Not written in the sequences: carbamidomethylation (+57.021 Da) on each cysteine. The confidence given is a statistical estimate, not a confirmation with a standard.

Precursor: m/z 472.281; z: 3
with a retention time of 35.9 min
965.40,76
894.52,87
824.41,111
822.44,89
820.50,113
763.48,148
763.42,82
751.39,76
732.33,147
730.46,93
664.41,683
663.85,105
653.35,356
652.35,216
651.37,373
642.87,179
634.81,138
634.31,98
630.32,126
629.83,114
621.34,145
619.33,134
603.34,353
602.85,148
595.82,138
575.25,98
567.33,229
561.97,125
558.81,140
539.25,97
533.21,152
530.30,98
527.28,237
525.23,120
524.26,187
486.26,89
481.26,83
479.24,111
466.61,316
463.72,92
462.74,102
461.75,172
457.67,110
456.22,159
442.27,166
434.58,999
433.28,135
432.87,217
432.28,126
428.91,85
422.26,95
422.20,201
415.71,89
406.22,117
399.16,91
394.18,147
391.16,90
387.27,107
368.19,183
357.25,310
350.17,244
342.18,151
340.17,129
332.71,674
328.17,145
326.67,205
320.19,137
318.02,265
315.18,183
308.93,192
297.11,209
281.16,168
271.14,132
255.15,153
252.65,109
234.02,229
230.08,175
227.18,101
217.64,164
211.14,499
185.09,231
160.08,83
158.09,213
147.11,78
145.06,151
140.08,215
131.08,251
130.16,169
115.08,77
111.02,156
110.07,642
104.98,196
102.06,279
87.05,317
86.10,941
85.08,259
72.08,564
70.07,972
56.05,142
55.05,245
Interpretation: IPAAQNGVAVHPLK, probability 99%
Molecular formula: C64H107N19O17
Calculated mass: 1413.8092 Da
Cleavages seen: 9 of 13
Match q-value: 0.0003
From protein: U3 small nucleolar RNA-interacting protein 2 (L484_026018, W9R7L4)
Residues whose order the peaks leave open: A4-N6, V10-H11, P12-L13
Identified fragments: 147.11: y1 | 357.25: y3 | 664.41: y6 | 332.71: y6++ | 763.48: y7 | 820.50: y8 | 567.33: y11++ | 602.85: y12++ | 651.37: y13++ | 434.58: y13+++ | 211.14: b2 | 652.35: b7 | 822.44: b9 | 558.81: y11-NH3++ | 271.14: internal AAQ | 342.18: internal NGVA | 368.19: internal PAAQ | 70.07: P immonium | 72.08: V immonium | 86.10: L/I immonium | 110.07: H immonium

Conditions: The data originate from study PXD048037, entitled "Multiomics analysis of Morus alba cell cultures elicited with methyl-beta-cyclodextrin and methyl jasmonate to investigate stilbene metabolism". The origin of the sample is Morus alba. Protease for the digest: trypsin. Mass spectrometer: 6550 iFunnel Q-TOF LC/MS. Fragmentation method: CID.